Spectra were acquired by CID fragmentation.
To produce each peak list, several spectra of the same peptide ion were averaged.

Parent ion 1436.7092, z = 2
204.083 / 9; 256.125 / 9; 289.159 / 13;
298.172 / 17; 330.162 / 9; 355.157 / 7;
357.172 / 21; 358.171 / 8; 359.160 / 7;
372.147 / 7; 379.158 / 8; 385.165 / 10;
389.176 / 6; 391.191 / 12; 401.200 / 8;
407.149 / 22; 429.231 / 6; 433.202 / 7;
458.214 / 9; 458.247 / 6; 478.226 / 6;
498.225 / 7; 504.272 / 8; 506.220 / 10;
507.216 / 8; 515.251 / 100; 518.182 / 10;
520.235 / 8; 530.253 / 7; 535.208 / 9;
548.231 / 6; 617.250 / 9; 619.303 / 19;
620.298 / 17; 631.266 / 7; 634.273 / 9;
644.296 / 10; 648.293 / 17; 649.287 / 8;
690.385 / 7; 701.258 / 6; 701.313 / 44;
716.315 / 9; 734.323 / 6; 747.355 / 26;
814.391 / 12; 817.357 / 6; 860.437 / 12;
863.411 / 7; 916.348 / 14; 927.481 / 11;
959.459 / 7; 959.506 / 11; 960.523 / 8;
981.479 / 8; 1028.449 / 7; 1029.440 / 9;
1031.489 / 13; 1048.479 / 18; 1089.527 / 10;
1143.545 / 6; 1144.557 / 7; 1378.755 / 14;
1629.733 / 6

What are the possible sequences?
LQDAGYVIVGNIGDQWTDLLGEPEGGR (prob. 0.99)

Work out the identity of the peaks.
289.159  y3
515.251  y5
644.296  y6
701.313  y7
814.391  y8
927.481  y9
1143.545  y11
1629.733  y15
357.172  b3
648.293  b6
747.355  b7
860.437  b8
959.506  b9
498.225  y5-NH3
863.411  y16-NH3++
631.266  b6-NH3
620.298  a6
330.162  internal TDL
372.147  internal QDAG
391.191  internal AGYV
407.149  internal DAGY
358.171  b3 isotope
649.287  b6 isotope
960.523  b9 isotope
1144.557  y11 isotope

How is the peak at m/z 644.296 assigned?
The annotation at m/z 644.296 is y6, which stands for the last 6 residues (EPEGGR), charge 1+.

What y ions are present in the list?
y3, y5, y6, y7, y8, y9, y11 and y15.